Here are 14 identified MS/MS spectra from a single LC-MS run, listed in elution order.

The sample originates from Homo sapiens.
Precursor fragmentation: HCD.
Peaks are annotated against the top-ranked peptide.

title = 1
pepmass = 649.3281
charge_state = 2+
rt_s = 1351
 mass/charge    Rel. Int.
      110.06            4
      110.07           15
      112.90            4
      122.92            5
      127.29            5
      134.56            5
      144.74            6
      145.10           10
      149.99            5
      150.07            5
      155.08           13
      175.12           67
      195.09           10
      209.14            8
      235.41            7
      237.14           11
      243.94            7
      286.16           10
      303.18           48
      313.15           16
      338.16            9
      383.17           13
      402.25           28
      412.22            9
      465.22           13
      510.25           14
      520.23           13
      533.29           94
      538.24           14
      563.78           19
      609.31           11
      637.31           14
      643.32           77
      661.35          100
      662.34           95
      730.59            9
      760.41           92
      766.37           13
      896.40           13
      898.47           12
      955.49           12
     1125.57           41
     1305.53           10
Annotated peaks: y1 at 175.12 | y2 at 303.18 | y3 at 402.25 | y4 at 533.29 | y5 at 661.35 | y6 at 760.41 | y11 at 1125.57 | b7 at 538.24 | b8 at 637.31 | b10 at 896.40 | y2-NH3 at 286.16 | b2-H2O at 155.08 | b6-H2O at 383.17 | b7-H2O at 520.23 | a2 at 145.10 | a7 at 510.25 | a8 at 609.31 | internal-GH at 195.09 | internal-HV-CO at 209.14 | internal-HV at 237.14 | immonium H at 110.07
Putative IDs:
* ATGGGGHVQMVQR: secure, 99%
Modified residues: none | Bonds covered: 7 of 12 | Organism: Homo sapiens

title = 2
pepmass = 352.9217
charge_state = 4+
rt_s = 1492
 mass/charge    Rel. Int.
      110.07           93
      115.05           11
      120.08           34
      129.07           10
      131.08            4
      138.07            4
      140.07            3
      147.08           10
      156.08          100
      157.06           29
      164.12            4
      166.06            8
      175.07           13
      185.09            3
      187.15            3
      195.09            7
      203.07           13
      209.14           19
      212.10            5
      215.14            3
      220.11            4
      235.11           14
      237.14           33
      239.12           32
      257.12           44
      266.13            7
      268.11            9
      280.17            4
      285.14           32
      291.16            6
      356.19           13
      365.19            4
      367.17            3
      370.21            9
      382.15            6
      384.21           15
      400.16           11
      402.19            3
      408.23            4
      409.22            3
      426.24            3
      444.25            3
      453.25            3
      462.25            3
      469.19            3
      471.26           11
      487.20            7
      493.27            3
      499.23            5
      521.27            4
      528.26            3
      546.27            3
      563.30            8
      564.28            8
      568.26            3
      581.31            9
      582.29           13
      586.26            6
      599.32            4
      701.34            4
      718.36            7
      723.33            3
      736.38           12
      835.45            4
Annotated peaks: y1 at 156.08 | y2 at 257.12 | y2++ at 129.07 | y3 at 370.21 | y4 at 471.26 | y5 at 599.32 | y6 at 736.38 | y7 at 835.45 | b2 at 175.07 | y1-H2O at 138.07 | y2-H2O at 239.12 | y4-H2O at 453.25 | y5-H2O at 581.31 | y5-NH3 at 582.29 | y5-H2O++ at 291.16 | y6-H2O at 718.36 | y7-H2O++ at 409.22 | b2-H2O at 157.06 | b10-NH3++ at 568.26 | a2 at 147.08 | internal-TI-CO at 187.15 | internal-SD at 203.07 | internal-HV-CO at 209.14 | internal-TI at 215.14 | internal-HV at 237.14 | internal-HQ at 266.13 | internal-FH at 285.14 | internal-VHQ at 365.19 | internal-HQT at 367.17 | internal-FHV at 384.21 | internal-DFH at 400.16 | internal-QTIT at 444.25 | internal-SDFH at 487.20 | internal-DFHV at 499.23 | internal-FHVH at 521.27 | immonium H at 110.07 | immonium F at 120.08
Putative IDs:
* SSDFHVHQTITH: secure, 99%
Modified residues: none | Bonds covered: 8 of 11 | Organism: Homo sapiens

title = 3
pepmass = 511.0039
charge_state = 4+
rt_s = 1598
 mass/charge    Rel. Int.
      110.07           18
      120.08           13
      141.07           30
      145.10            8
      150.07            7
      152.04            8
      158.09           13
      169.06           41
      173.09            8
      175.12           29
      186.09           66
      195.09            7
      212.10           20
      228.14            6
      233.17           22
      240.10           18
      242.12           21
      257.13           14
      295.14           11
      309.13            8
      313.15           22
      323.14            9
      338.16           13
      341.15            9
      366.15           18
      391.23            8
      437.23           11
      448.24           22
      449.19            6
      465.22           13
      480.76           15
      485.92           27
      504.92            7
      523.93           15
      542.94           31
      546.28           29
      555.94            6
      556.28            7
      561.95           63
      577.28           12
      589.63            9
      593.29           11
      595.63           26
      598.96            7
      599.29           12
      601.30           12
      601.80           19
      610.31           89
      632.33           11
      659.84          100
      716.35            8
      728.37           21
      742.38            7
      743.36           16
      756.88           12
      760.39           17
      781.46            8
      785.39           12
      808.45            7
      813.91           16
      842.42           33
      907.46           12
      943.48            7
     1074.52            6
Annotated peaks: y8++ at 480.76 | y9++ at 546.28 | y10++ at 610.31 | y11++ at 659.84 | y12++ at 728.37 | y12+++ at 485.92 | y13++ at 756.88 | y13+++ at 504.92 | y14++ at 785.39 | y14+++ at 523.93 | y15++ at 813.91 | y15+++ at 542.94 | y16++ at 842.42 | y16+++ at 561.95 | y17+++ at 595.63 | b2 at 186.09 | b3 at 257.13 | b18+++ at 598.96 | y8-NH3 at 943.48 | y9-NH3 at 1074.52 | y10-H2O++ at 601.30 | y10-NH3++ at 601.80 | b2-NH3 at 169.06 | b3-NH3 at 240.10 | b4-NH3 at 341.15 | a2 at 158.09 | immonium H at 110.07 | b18+++ isotope at 599.29
Putative IDs:
* ANATGGGGHVQMVQRAMKDL: probable, 90%
Modified residues: none | Bonds covered: 12 of 19 | Organism: Homo sapiens

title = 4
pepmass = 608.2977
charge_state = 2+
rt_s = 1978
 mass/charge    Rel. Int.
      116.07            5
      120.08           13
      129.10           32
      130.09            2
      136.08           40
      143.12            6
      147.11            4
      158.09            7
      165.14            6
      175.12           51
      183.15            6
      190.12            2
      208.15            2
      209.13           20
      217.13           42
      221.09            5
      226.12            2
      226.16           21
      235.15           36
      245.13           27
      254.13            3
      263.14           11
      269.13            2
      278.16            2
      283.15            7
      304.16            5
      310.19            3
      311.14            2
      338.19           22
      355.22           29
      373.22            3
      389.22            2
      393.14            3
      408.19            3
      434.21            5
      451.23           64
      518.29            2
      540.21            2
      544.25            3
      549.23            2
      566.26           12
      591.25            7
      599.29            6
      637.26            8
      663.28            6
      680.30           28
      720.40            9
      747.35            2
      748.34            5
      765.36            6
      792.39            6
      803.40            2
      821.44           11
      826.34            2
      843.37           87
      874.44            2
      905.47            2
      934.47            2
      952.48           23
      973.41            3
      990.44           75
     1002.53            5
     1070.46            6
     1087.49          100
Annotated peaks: y1 at 175.12 | y2 at 304.16 | y3 at 451.23 | y4 at 566.26 | y5 at 680.30 | y6 at 843.37 | y7 at 990.44 | y8 at 1087.49 | y8++ at 544.25 | b2 at 226.16 | b3 at 373.22 | b6 at 765.36 | y1-NH3 at 158.09 | y3-NH3 at 434.21 | y4-NH3 at 549.23 | y5-NH3 at 663.28 | y6-NH3 at 826.34 | y7-NH3 at 973.41 | y8-NH3 at 1070.46 | b2-H2O at 208.15 | b2-NH3 at 209.13 | b3-H2O at 355.22 | b6-H2O at 747.35 | b6-NH3 at 748.34 | precursor-H2O++ at 599.29 | internal-PF-CO at 217.13 | internal-PF at 245.13 | internal-FY-CO at 283.15 | internal-FY at 311.14 | internal-YND at 393.14 | internal-PFY at 408.19 | internal-FYND at 540.21 | internal-PFYND at 637.26 | immonium F at 120.08 | immonium Y at 136.08
Putative IDs:
* KPFYNDFER: secure, 99%
Modified residues: none | Bonds covered: 8 of 8 | Organism: Homo sapiens

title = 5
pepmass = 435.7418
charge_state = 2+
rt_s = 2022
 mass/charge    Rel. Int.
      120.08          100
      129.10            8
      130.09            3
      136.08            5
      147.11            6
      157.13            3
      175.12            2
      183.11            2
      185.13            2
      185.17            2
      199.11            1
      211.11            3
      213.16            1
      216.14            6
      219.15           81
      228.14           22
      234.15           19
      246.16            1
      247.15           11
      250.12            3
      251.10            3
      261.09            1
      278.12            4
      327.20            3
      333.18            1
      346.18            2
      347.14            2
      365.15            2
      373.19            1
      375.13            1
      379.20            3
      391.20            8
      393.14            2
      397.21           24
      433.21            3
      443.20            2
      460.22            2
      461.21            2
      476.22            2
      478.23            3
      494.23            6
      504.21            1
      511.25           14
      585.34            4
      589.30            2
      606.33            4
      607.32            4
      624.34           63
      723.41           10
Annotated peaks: y1 at 147.11 | y2 at 234.15 | y3 at 397.21 | y4 at 511.25 | y5 at 624.34 | y6 at 723.41 | b2 at 247.15 | y1-H2O at 129.10 | y1-NH3 at 130.09 | y2-H2O at 216.14 | y3-H2O at 379.20 | y4-NH3 at 494.23 | y5-H2O at 606.33 | y5-NH3 at 607.32 | a2 at 219.15 | internal-VL-CO at 185.17 | internal-VL at 213.16 | internal-LN at 228.14 | internal-NY-CO at 250.12 | internal-YS at 251.10 | internal-NY at 278.12 | internal-VLN at 327.20 | internal-NYS-H2O at 347.14 | internal-NYS at 365.15 | internal-LNY at 391.20 | internal-LNYS at 478.23 | immonium F at 120.08 | immonium Y at 136.08
Putative IDs:
* FVLNYSK: secure, 99%
Modified residues: none | Bonds covered: 6 of 6 | Organism: Homo sapiens

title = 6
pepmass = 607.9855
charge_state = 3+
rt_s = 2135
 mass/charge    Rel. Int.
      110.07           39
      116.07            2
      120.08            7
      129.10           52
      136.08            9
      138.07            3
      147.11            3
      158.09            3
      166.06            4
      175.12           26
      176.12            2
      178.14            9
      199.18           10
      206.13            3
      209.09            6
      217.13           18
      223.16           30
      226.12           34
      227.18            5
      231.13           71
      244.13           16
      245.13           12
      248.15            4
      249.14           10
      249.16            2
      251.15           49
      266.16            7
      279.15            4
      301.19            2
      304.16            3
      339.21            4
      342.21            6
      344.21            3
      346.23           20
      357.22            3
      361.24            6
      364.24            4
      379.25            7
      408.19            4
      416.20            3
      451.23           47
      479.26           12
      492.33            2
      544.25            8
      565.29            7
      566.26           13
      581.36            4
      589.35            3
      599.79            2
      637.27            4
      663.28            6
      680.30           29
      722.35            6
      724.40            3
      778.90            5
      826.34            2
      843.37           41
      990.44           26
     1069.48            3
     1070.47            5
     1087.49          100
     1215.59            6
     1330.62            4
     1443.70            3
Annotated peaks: y1 at 175.12 | y2 at 304.16 | y3 at 451.23 | y3++ at 226.12 | y4 at 566.26 | y5 at 680.30 | y6 at 843.37 | y7 at 990.44 | y8 at 1087.49 | y8++ at 544.25 | y9 at 1215.59 | y10 at 1330.62 | y11 at 1443.70 | y11++ at 722.35 | y12++ at 778.90 | y13+++ at 565.29 | b2 at 266.16 | b3 at 379.25 | b4 at 492.33 | y1-NH3 at 158.09 | y5-NH3 at 663.28 | y6-NH3 at 826.34 | y8-H2O at 1069.48 | y8-NH3 at 1070.47 | y9-NH3++ at 599.79 | b2-H2O at 248.15 | b2-NH3 at 249.14 | b3-H2O at 361.24 | b5-H2O at 589.35 | internal-LL-CO at 199.18 | internal-PF-CO at 217.13 | internal-HL-CO at 223.16 | internal-LL at 227.18 | internal-DK at 244.13 | internal-PF at 245.13 | internal-HL at 251.15 | internal-LLD at 342.21 | internal-LDK at 357.22 | internal-HLL at 364.24 | internal-PFY at 408.19 | internal-HLLD at 479.26 | internal-PFYND at 637.27 | immonium H at 110.07 | immonium F at 120.08 | immonium Y at 136.08 | y1 isotope at 176.12
Putative IDs:
* KHLLDKPFYNDFER: secure, 99%
Modified residues: none | Bonds covered: 13 of 13 | Organism: Homo sapiens

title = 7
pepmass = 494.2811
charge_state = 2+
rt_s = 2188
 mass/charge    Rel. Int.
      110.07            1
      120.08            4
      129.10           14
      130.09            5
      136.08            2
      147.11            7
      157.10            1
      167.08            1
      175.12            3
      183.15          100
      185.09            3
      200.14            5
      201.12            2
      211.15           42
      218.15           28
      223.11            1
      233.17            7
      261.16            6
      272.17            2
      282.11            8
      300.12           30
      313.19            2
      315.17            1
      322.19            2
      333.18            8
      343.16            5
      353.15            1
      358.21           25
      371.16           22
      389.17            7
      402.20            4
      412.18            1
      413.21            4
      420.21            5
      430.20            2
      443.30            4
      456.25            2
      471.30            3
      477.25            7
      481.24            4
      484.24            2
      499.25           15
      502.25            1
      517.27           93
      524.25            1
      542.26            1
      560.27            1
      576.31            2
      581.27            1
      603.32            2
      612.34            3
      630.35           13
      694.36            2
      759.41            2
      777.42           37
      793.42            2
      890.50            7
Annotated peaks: y1 at 147.11 | y2 at 218.15 | y3 at 333.18 | y4 at 420.21 | y5 at 517.27 | y6 at 630.35 | y7 at 777.42 | y8 at 890.50 | b2 at 211.15 | b3 at 358.21 | b4 at 471.30 | y1-H2O at 129.10 | y1-NH3 at 130.09 | y2-H2O at 200.14 | y2-NH3 at 201.12 | y3-H2O at 315.17 | y4-H2O at 402.20 | y5-H2O at 499.25 | y6-H2O at 612.34 | y7-H2O at 759.41 | a2 at 183.15 | a4 at 443.30 | internal-PS-CO at 157.10 | internal-PS-H2O at 167.08 | internal-PS at 185.09 | internal-IF-CO at 233.17 | internal-IF at 261.16 | internal-PSD-H2O at 282.11 | internal-PSD at 300.12 | internal-PSDA at 371.16 | internal-LPSD at 413.21 | immonium F at 120.08
Putative IDs:
* PIFLPSDAK: secure, 99%
Modified residues: none | Bonds covered: 8 of 8 | Organism: Homo sapiens

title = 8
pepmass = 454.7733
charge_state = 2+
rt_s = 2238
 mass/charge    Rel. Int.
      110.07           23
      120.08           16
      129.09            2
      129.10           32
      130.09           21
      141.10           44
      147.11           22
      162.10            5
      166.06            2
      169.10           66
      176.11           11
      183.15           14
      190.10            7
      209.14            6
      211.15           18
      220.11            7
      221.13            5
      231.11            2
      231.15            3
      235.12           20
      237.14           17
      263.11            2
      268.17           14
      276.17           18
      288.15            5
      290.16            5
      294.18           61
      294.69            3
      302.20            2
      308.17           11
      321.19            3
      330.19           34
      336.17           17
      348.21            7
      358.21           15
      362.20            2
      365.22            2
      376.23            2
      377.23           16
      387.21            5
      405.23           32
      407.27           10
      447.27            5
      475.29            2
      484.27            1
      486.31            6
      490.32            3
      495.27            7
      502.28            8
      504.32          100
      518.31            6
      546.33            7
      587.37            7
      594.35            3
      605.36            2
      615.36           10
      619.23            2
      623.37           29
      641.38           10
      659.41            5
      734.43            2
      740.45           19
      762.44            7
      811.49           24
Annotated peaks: y1 at 147.11 | y2 at 294.18 | y3 at 407.27 | y4 at 504.32 | y5 at 641.38 | y5++ at 321.19 | y6 at 740.45 | y7 at 811.49 | b2 at 169.10 | b3 at 268.17 | b4 at 405.23 | b5 at 502.28 | b6 at 615.36 | y1-H2O at 129.10 | y1-NH3 at 130.09 | y2-H2O at 276.17 | y4-H2O at 486.31 | b4-H2O at 387.21 | b5-H2O at 484.27 | a2 at 141.10 | a4 at 377.23 | a6 at 587.37 | internal-PI-CO at 183.15 | internal-VH-CO at 209.14 | internal-PI at 211.15 | internal-HP at 235.12 | internal-VH at 237.14 | internal-AVH at 308.17 | internal-HPI at 348.21 | internal-PIF at 358.21 | internal-VHPI at 447.27 | internal-HPIF at 495.27 | immonium H at 110.07 | immonium F at 120.08
Putative IDs:
* PAVHPIFK: secure, 99%
Modified residues: none | Bonds covered: 7 of 7 | Organism: Homo sapiens

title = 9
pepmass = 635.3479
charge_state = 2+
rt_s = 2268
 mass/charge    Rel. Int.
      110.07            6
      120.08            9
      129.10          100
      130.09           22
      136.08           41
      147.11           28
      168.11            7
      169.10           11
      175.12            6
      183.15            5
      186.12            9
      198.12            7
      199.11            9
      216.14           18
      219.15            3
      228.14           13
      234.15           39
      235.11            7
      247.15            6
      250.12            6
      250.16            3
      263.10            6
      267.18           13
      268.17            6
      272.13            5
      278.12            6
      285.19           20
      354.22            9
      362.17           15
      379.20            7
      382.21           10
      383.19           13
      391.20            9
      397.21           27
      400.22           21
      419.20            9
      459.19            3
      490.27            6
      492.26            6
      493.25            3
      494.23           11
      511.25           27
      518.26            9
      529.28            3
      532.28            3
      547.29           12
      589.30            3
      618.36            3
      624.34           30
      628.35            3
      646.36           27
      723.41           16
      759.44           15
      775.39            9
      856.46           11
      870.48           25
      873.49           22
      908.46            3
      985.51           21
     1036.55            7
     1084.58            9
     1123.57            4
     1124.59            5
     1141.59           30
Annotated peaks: y1 at 147.11 | y2 at 234.15 | y3 at 397.21 | y4 at 511.25 | y5 at 624.34 | y6 at 723.41 | y7 at 870.48 | y8 at 985.51 | y8++ at 493.25 | y9 at 1084.58 | y10 at 1141.59 | b2 at 186.12 | b3 at 285.19 | b4 at 400.22 | b5 at 547.29 | b6 at 646.36 | b7 at 759.44 | b8 at 873.49 | b9 at 1036.55 | y1-H2O at 129.10 | y1-NH3 at 130.09 | y2-H2O at 216.14 | y3-H2O at 379.20 | y4-NH3 at 494.23 | b2-H2O at 168.11 | b2-NH3 at 169.10 | b3-H2O at 267.18 | b3-NH3 at 268.17 | b4-H2O at 382.21 | b4-NH3 at 383.19 | b5-H2O at 529.28 | b6-H2O at 628.35 | b8-NH3 at 856.46 | a6 at 618.36 | internal-FV-CO at 219.15 | internal-LN at 228.14 | internal-DF-CO at 235.11 | internal-FV at 247.15 | internal-NY-CO at 250.12 | internal-DF at 263.10 | internal-GVD at 272.13 | internal-NY at 278.12 | internal-VDF at 362.17 | internal-LNY at 391.20 | internal-GVDF at 419.20 | internal-VLNY at 490.27 | immonium F at 120.08 | immonium Y at 136.08
Putative IDs:
* KGVDFVLNYSK: secure, 99%
Modified residues: none | Bonds covered: 10 of 10 | Organism: Homo sapiens

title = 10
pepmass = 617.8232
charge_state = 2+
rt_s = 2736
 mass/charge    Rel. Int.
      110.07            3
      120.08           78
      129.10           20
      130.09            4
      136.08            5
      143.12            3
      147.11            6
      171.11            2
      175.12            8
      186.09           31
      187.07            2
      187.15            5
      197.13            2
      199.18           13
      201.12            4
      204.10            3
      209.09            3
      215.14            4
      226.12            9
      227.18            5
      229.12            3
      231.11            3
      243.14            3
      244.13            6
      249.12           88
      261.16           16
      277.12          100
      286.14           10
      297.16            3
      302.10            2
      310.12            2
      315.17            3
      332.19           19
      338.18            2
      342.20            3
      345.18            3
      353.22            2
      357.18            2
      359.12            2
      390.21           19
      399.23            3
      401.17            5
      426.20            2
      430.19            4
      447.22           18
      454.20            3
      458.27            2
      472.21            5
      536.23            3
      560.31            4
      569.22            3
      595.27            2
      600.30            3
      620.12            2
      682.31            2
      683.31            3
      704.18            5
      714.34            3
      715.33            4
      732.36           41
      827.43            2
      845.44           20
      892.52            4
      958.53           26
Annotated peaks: y1 at 147.11 | y2 at 261.16 | y3 at 332.19 | y4 at 447.22 | y5 at 560.31 | y7 at 732.36 | y8 at 845.44 | y9 at 958.53 | b2 at 277.12 | b3 at 390.21 | y1-H2O at 129.10 | y1-NH3 at 130.09 | y2-NH3 at 244.13 | y3-NH3 at 315.17 | y4-NH3 at 430.19 | y7-H2O at 714.34 | y7-NH3 at 715.33 | y8-H2O at 827.43 | a2 at 249.12 | internal-GI-CO at 143.12 | internal-GI at 171.11 | internal-DA at 187.07 | internal-LL-CO at 199.18 | internal-LD-CO at 201.12 | internal-EL-CO at 215.14 | internal-LL at 227.18 | internal-LD at 229.12 | internal-EL at 243.14 | internal-LDG at 286.14 | internal-LLD at 342.20 | internal-GIDA at 357.18 | internal-LLDG at 399.23 | internal-DGID at 401.17 | immonium F at 120.08
Putative IDs:
* FELLDGIDANK: secure, 99%
Modified residues: none | Bonds covered: 8 of 10 | Organism: Homo sapiens

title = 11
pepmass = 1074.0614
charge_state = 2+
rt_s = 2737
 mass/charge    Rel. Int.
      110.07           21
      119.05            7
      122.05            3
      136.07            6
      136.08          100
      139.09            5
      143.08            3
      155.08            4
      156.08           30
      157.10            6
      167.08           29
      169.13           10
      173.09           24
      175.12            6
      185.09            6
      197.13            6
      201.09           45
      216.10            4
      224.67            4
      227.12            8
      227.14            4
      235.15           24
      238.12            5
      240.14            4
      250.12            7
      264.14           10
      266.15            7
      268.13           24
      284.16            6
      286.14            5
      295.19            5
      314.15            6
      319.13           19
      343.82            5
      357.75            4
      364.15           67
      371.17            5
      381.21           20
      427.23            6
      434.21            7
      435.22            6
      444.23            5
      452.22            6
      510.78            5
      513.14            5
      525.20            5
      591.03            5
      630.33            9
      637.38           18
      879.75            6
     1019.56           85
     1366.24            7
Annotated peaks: y1 at 156.08 | y2 at 227.12 | y3 at 314.15 | y4 at 427.23 | y6 at 637.38 | y10 at 1019.56 | b2 at 201.09 | b3 at 364.15 | a2 at 173.09 | internal-PS-CO at 157.10 | internal-PS-H2O at 167.08 | internal-VP-CO at 169.13 | internal-PS at 185.09 | internal-VP at 197.13 | internal-VPS-H2O at 266.15 | internal-PST-H2O at 268.13 | internal-VPS at 284.16 | internal-PST at 286.14 | internal-PSPV at 381.21 | immonium H at 110.07 | immonium Y at 136.08
Putative IDs:
* AEYVPSTPSPVPPSTPLLSAH: probable, 90%
Modified residues: none | Bonds covered: 8 of 20 | Organism: Homo sapiens

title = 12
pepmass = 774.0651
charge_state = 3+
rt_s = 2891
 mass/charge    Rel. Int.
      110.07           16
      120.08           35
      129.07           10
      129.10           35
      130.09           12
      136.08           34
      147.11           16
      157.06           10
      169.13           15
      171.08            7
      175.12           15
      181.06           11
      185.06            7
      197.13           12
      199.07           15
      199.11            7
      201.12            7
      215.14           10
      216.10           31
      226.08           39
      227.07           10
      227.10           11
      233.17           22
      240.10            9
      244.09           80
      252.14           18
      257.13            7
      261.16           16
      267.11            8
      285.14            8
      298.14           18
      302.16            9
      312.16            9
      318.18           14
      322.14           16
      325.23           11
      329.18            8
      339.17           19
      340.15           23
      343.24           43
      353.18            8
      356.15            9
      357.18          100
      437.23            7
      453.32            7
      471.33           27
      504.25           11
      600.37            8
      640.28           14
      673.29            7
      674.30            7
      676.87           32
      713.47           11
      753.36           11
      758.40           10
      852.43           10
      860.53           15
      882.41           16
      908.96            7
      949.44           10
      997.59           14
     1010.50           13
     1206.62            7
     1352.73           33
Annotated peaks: y1 at 147.11 | y3 at 343.24 | y4 at 471.33 | y5 at 600.37 | y6 at 713.47 | y7 at 860.53 | y8 at 997.59 | y11 at 1352.73 | y11++ at 676.87 | y12++ at 758.40 | y14++ at 852.43 | b2 at 244.09 | b3 at 357.18 | b4 at 504.25 | y1-H2O at 129.10 | y1-NH3 at 130.09 | y3-H2O at 325.23 | y4-H2O at 453.32 | b2-H2O at 226.08 | b2-NH3 at 227.07 | b3-H2O at 339.17 | b3-NH3 at 340.15 | a2 at 216.10 | a3 at 329.18 | internal-PV-CO at 169.13 | internal-PV at 197.13 | internal-PE-CO at 199.11 | internal-PE at 227.10 | internal-LF-CO at 233.17 | internal-LF at 261.16 | internal-HF at 285.14 | internal-LGM at 302.16 | internal-FLG at 318.18 | internal-PEE at 356.15 | internal-PEEHF at 640.28 | internal-PEEHFI at 753.36 | immonium H at 110.07 | immonium F at 120.08 | immonium Y at 136.08
Putative IDs:
* NELFLGMYPEEHFIEKPVK: secure, 99%
Modified residues: none | Bonds covered: 13 of 18 | Organism: Homo sapiens

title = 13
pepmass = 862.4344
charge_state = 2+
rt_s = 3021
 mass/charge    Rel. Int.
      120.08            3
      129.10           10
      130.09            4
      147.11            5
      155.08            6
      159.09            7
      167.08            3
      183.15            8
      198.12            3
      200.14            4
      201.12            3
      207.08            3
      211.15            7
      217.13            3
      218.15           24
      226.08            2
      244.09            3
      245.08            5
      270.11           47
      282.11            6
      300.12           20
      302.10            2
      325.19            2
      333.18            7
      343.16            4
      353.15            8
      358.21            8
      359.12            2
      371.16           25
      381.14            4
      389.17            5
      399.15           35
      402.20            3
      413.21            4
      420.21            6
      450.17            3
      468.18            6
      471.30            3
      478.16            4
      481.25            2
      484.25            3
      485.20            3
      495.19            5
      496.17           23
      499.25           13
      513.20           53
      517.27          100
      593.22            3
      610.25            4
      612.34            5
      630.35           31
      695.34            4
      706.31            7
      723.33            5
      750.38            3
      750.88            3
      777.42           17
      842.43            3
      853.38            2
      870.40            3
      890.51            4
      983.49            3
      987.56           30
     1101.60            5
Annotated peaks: y1 at 147.11 | y2 at 218.15 | y3 at 333.18 | y4 at 420.21 | y5 at 517.27 | y6 at 630.35 | y7 at 777.42 | y8 at 890.51 | y9 at 987.56 | y10 at 1101.60 | y14++ at 750.38 | y1-H2O at 129.10 | y1-NH3 at 130.09 | y2-H2O at 200.14 | y2-NH3 at 201.12 | y4-H2O at 402.20 | y5-H2O at 499.25 | y6-H2O at 612.34 | internal-PG at 155.08 | internal-IP-CO at 183.15 | internal-IP at 211.15 | internal-EN-H2O at 226.08 | internal-EN at 244.09 | internal-DE at 245.08 | internal-PGD at 270.11 | internal-PSD-H2O at 282.11 | internal-PSD at 300.12 | internal-GDE at 302.10 | internal-NPI at 325.19 | internal-PIF at 358.21 | internal-DEN at 359.12 | internal-PSDA at 371.16 | internal-PGDE at 399.15 | internal-LPSD at 413.21 | internal-PIFL at 471.30 | internal-PGDEN at 513.20 | internal-PGDENP at 610.25 | immonium F at 120.08 | y14++ isotope at 750.88
Putative IDs:
* (-17.03)-QIPGDENPIFLPSDAK: secure, 99%
Modified residues: cyclisation to pyroglutamate on the N-terminus | Bonds covered: 11 of 15 | Organism: Homo sapiens

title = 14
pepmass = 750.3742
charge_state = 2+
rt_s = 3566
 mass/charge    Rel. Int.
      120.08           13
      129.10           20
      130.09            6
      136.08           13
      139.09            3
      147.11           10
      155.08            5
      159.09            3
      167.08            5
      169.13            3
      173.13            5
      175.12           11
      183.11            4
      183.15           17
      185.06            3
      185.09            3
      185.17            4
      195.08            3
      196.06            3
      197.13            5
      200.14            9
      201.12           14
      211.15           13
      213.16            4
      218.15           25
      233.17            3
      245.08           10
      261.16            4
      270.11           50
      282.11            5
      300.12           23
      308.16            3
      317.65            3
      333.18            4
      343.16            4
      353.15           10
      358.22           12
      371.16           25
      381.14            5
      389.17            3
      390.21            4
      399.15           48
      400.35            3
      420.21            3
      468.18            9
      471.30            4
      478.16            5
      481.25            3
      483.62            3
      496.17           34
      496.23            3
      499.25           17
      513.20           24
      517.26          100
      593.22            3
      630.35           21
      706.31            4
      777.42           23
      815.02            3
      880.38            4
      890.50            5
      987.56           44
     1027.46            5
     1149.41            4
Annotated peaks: y1 at 147.11 | y2 at 218.15 | y3 at 333.18 | y4 at 420.21 | y5 at 517.26 | y6 at 630.35 | y7 at 777.42 | y8 at 890.50 | y9 at 987.56 | b2 at 155.08 | b3 at 270.11 | b4 at 399.15 | b5 at 513.20 | y1-H2O at 129.10 | y1-NH3 at 130.09 | y2-H2O at 200.14 | y2-NH3 at 201.12 | y5-H2O at 499.25 | b4-H2O at 381.14 | b5-NH3 at 496.17 | b6-NH3 at 593.22 | b7-NH3 at 706.31 | a4 at 371.16 | internal-PS-H2O at 167.08 | internal-PI-CO at 183.15 | internal-PS at 185.09 | internal-PI at 211.15 | internal-IF-CO at 233.17 | internal-DE at 245.08 | internal-IF at 261.16 | internal-PSD-H2O at 282.11 | internal-PSD at 300.12 | internal-PIF at 358.22 | internal-PIFL at 471.30 | immonium F at 120.08
Putative IDs:
* PGDENPIFLPSDAK: secure, 99%
Modified residues: none | Bonds covered: 12 of 13 | Organism: Homo sapiens